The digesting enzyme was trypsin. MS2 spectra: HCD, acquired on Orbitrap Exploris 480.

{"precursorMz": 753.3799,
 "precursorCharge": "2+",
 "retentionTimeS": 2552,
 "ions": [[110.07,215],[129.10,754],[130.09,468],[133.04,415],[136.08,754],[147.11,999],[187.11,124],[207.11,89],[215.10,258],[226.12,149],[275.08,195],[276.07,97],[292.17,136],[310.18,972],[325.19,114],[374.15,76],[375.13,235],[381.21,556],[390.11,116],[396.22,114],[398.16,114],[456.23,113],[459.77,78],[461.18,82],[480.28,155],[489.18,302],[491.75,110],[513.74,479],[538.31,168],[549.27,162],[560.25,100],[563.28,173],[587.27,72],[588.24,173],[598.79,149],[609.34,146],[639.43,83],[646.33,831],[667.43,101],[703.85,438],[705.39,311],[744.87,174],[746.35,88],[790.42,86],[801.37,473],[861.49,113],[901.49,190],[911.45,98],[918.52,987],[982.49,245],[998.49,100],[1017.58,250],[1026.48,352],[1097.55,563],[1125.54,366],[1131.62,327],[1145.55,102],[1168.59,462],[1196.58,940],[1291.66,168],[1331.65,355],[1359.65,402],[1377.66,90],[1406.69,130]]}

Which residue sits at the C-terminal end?
K, that is, lysine.

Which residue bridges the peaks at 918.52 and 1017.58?
The gap amounts to 99.06; the matching residue is valine (V) at residue mass 99.07.

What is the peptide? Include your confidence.
VDC[Carbamidomethyl]NVGRPQVAYK, 99%

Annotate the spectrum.
y1	147.11
y8	918.52
y2	310.18
b11	1196.58
y11++	646.33
imm(Y)	136.08
y1-H2O	129.10
a10	1097.55
y3	381.21
b9++	513.74
b7	801.37
y1-NH3	130.09
a11	1168.59
y12++	703.85
imm(C(cam))	133.04
b12	1359.65
b10	1125.54
a12	1331.65
b9	1026.48
y10	1131.62
y6	705.39
b4	489.18
b2	215.10
y9	1017.58
b3	375.13
internal-C[Carbamidomethyl]N	275.08
y8-NH3	901.49
precursor-NH3++	744.87
b5	588.24
b10++	563.28
y11	1291.66
y4	480.28
b11++	598.79
internal-PQ	226.12
y2-H2O	292.17
y12	1406.69
a2	187.11
internal-DC[Carbamidomethyl]N	390.11
internal-PQV	325.19
internal-PQVA	396.22
y7	861.49
a9	998.49
a5	560.25
internal-DC[Carbamidomethyl]	276.07
a4	461.18
y8++	459.77
internal-C[Carbamidomethyl]NV	374.15

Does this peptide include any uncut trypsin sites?
No, none.

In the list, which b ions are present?
b2, b3, b4, b5, b7, b9, b10, b11 and b12.

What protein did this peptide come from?
Elongation factor G (fusA, A0A857DG05), residues 470 to 482.